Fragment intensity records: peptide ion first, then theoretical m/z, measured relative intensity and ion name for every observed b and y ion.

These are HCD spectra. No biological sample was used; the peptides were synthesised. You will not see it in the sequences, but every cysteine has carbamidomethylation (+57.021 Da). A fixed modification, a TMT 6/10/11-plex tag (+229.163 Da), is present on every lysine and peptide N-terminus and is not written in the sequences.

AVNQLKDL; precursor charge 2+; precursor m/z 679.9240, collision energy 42
#1 (301.207, 1.00) b1
#2 (400.276, 0.44) b2
#3 (514.319, 0.38) b3
#4 (556.863, 0.11) b6^2
#5 (604.387, 0.35) y3
#6 (614.377, 0.54) b7^2
#7 (642.377, 0.49) b4
#8 (717.471, 0.17) y4
#9 (755.461, 0.22) b5
#10 (845.529, 0.07) y5
#11 (959.572, 0.13) y6
#12 (1058.641, 0.08) y7

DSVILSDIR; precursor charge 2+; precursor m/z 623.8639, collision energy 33
#1 (175.119, 0.08) y1
#2 (288.203, 1.00) y2
#3 (345.197, 0.05) b1
#4 (432.229, 0.03) b2
#5 (531.298, 0.07) b3
#6 (603.346, 0.01) y5
#7 (644.382, 0.10) b4
#8 (716.430, 0.01) y6
#9 (757.466, 0.05) b5
#10 (844.498, 0.02) b6
#11 (902.531, 0.02) y8
#12 (959.525, 0.37) b7

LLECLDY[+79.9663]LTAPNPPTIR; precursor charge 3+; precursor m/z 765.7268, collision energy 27
#1 (175.119, 0.06) y1
#2 (292.182, 0.13) y5^2
#3 (397.730, 0.45) y7^2
#4 (433.248, 0.06) y8^2
#5 (456.338, 0.05) b2
#6 (486.303, 0.06) y4
#7 (583.356, 0.38) y5
#8 (585.381, 0.10) b3
#9 (697.399, 0.06) y6
#10 (745.412, 0.09) b4
#11 (794.452, 1.00) y7
#12 (858.496, 0.23) b5
#13 (865.489, 0.18) y8
#14 (966.537, 0.19) y9
#15 (973.523, 0.31) b6
#16 (1079.621, 0.03) y10
#17 (1216.552, 0.19) b7
#18 (1329.636, 0.05) b8
#19 (1430.684, 0.05) b9
#20 (1501.721, 0.07) b10

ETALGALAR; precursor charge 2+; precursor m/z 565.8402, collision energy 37
#1 (175.119, 0.48) y1
#2 (246.156, 0.04) y2
#3 (359.213, 0.20) b1
#4 (430.277, 0.02) y4
#5 (460.260, 0.12) b2
#6 (487.299, 0.10) y5
#7 (531.298, 0.28) b3
#8 (600.383, 0.07) y6
#9 (644.382, 0.17) b4
#10 (671.420, 0.11) y7
#11 (701.403, 0.56) b5
#12 (772.440, 1.00) b6
#13 (885.524, 0.23) b7
#14 (956.561, 0.12) b8

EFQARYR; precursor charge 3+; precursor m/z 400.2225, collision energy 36
#1 (175.119, 0.84) y1
#2 (247.645, 0.02) y3^2
#3 (283.164, 0.05) y4^2
#4 (338.182, 0.41) y2
#5 (347.193, 0.05) y5^2
#6 (359.213, 1.00) b1
#7 (420.727, 0.40) y6^2
#8 (431.243, 0.10) b5^2
#9 (494.283, 0.04) y3
#10 (506.281, 0.55) b2
#11 (565.320, 0.04) y4
#12 (634.340, 0.20) b3
#13 (693.379, 0.03) y5
#14 (705.377, 0.06) b4
#15 (840.448, 0.04) y6

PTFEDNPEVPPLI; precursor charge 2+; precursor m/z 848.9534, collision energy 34
#1 (245.186, 0.04) y2
#2 (342.239, 0.16) y3
#3 (428.271, 0.02) b2
#4 (439.292, 1.00) y4
#5 (575.339, 0.03) b3
#6 (704.382, 0.04) b4
#7 (819.409, 0.16) b5
#8 (933.452, 0.16) b6
#9 (1030.504, 0.02) b7
#10 (1159.547, 0.25) b8
#11 (1258.615, 0.17) b9

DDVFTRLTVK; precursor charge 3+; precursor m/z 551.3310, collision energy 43
#1 (345.197, 0.24) b1
#2 (376.276, 0.73) y1
#3 (423.292, 0.05) y5^2
#4 (460.224, 1.00) b2
#5 (473.816, 0.03) y6^2
#6 (475.344, 0.41) y2
#7 (482.258, 0.19) b6^2
#8 (538.801, 0.02) b7^2
#9 (547.350, 0.07) y7^2
#10 (559.292, 0.65) b3
#11 (576.392, 0.51) y3
#12 (589.324, 0.07) b8^2
#13 (596.884, 0.47) y8^2
#14 (638.859, 0.06) b9^2
#15 (654.398, 0.22) y9^2
#16 (689.476, 0.29) y4
#17 (706.361, 0.39) b4
#18 (807.409, 0.09) b5

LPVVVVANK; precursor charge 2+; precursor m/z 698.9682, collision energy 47
#1 (343.254, 1.00) b1
#2 (376.276, 0.33) y1
#3 (440.307, 0.16) b2
#4 (490.319, 0.28) y2
#5 (539.375, 0.27) b3
#6 (561.356, 0.39) y3
#7 (638.444, 0.23) b4
#8 (660.424, 0.22) y4
#9 (737.512, 0.10) b5
#10 (759.493, 0.14) y5
#11 (836.581, 0.02) b6
#12 (858.561, 0.05) y6
#13 (1054.682, 0.05) y8

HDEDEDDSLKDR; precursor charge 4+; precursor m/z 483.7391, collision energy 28
#1 (175.119, 0.05) y1
#2 (184.118, 0.02) b1^2
#3 (241.632, 0.09) b2^2
#4 (306.153, 0.13) b3^2
#5 (324.206, 0.02) y3^2
#6 (363.666, 0.16) b4^2
#7 (367.229, 0.06) b1
#8 (380.748, 0.01) y4^2
#9 (424.264, 0.14) y5^2
#10 (428.188, 0.06) b5^2
#11 (481.777, 0.11) y6^2
#12 (484.233, 1.00) y10^3
#13 (485.701, 0.06) b6^2
#14 (539.291, 0.19) y7^2
#15 (543.215, 0.05) b7^2
#16 (586.613, 0.01) b11^3
#17 (603.812, 0.15) y8^2
#18 (611.299, 0.02) b3
#19 (661.325, 0.23) y9^2
#20 (725.847, 0.03) y10^2

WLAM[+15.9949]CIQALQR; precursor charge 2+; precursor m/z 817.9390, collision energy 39
#1 (175.119, 0.49) y1
#2 (303.178, 0.09) y2
#3 (416.250, 1.00) b1
#4 (487.299, 0.12) y4
#5 (529.334, 0.51) b2
#6 (600.371, 0.40) b3
#7 (615.357, 0.09) y5
#8 (728.441, 0.20) y6
#9 (747.406, 0.07) b4
#10 (888.472, 0.15) y7
#11 (907.437, 0.06) b5
#12 (1020.521, 0.04) b6
#13 (1035.507, 0.01) y8
#14 (1106.545, 0.02) y9
#15 (1148.579, 0.03) b7
#16 (1219.629, 0.03) y10

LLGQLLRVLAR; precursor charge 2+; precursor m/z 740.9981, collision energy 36
#1 (175.119, 1.00) y1
#2 (246.156, 0.07) y2
#3 (343.254, 0.68) b1
#4 (359.240, 0.06) y3
#5 (456.338, 0.34) b2
#6 (458.309, 0.17) y4
#7 (512.347, 0.17) b7^2
#8 (513.360, 0.12) b3
#9 (561.882, 0.10) b8^2
#10 (569.875, 0.11) y10^2
#11 (618.424, 0.21) b9^2
#12 (641.418, 0.26) b4
#13 (653.942, 0.29) b10^2
#14 (727.494, 0.12) y6
#15 (754.502, 0.21) b5
#16 (840.578, 0.06) y7
#17 (867.586, 0.11) b6
#18 (1023.688, 0.07) b7
#19 (1025.658, 0.18) y9
#20 (1138.742, 0.27) y10
#21 (1235.840, 0.16) b9
#22 (1306.877, 0.74) b10

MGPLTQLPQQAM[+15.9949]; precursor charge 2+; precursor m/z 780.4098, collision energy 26
#1 (166.053, 0.10) y1
#2 (237.090, 0.20) y2
#3 (361.211, 0.02) b1
#4 (365.149, 0.10) y3
#5 (418.232, 0.01) b2
#6 (493.208, 0.02) y4
#7 (590.260, 0.79) y5
#8 (628.369, 0.06) b4
#9 (703.344, 0.08) y6
#10 (729.417, 0.07) b5
#11 (857.475, 0.26) b6
#12 (970.559, 1.00) b7
#13 (1195.671, 0.08) b9
#14 (1323.729, 0.06) b10
#15 (1394.766, 0.01) b11